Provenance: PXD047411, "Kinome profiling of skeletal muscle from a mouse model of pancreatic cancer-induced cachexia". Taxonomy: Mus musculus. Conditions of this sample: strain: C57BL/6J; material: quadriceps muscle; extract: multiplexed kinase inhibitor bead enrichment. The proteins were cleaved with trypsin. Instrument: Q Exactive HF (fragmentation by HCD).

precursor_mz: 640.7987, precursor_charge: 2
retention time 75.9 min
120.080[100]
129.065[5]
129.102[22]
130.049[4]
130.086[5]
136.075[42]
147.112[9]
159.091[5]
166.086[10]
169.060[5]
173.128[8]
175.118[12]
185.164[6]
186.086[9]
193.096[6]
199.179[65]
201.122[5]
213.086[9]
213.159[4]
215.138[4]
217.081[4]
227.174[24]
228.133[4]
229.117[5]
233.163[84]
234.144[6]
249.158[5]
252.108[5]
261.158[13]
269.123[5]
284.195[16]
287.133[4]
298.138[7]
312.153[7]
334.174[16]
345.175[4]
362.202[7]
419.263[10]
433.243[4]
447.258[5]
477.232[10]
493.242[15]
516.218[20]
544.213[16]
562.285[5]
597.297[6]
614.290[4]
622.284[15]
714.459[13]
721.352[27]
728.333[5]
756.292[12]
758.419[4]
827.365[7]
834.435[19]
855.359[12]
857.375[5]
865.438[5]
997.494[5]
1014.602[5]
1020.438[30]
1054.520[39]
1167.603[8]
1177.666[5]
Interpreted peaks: 166.086 (y1 +F), 477.232 (y4 +PDV), 614.290 (y5 +H), 728.333 (y6 +N), 857.375 (y7 +E), 1020.438 (y8 +Y), 261.158 (b2 +FI), 233.163 (a2), 312.153 (int(PDV)), 544.213 (int(YENH)), 120.080 (immonium F), 136.075 (immonium Y)
Candidates:
  FIYENHPDVF - good, 90%
Molecular formula: C62H81N13O17; Mass error: -3.5 ppm; Intensity explained: 38%; Bond coverage: 6 of 9; Source protein: Myozenin-1 (Myoz1, Q9JK37); Protein positions: 70-79; Precursor neutral mass: 1279.583 Da; Stretches of unproven order: F1-I2, P7-V9